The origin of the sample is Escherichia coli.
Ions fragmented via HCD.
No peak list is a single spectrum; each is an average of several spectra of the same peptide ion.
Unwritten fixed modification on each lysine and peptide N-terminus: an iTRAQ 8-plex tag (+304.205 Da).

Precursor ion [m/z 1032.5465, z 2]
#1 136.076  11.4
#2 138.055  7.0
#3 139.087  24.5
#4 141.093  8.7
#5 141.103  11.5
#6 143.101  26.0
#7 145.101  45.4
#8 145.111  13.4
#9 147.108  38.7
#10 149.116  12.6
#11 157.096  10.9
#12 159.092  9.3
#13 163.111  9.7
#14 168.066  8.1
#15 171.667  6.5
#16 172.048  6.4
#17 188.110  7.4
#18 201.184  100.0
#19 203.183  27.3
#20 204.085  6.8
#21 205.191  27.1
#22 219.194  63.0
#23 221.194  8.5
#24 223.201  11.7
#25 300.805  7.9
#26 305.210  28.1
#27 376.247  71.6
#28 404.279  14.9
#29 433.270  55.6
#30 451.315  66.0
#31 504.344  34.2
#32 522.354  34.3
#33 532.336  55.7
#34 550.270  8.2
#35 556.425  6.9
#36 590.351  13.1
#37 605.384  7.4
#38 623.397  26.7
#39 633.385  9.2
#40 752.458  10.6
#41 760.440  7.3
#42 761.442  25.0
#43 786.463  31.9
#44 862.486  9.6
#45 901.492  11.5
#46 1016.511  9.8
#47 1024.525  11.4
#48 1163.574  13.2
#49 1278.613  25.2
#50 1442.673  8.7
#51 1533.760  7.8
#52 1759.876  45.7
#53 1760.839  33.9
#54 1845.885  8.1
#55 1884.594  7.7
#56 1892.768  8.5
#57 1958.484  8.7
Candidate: AGVTQTWDDYTAK
ID confidence: 99%
Molecular formula: C78[13C]14H142N22[15N]2O29
Theoretical neutral mass: 2063.0785 Da
Matched intensity: 43%
Ions assigned: 376.247 b1 | 451.315 y1 | 532.336 b3 | 433.270 b2 | 522.354 y2 | 504.344 a3 | 786.463 y4 | 305.210 intact tag | 623.397 y3 | 1278.613 b9 | 761.442 b5 | 901.492 y5 | 136.076 imm. Y | 157.096 internal-GV | 1016.511 y6 | 862.486 b6 | 159.092 imm. W | 633.385 b4 | 605.384 y3-H2O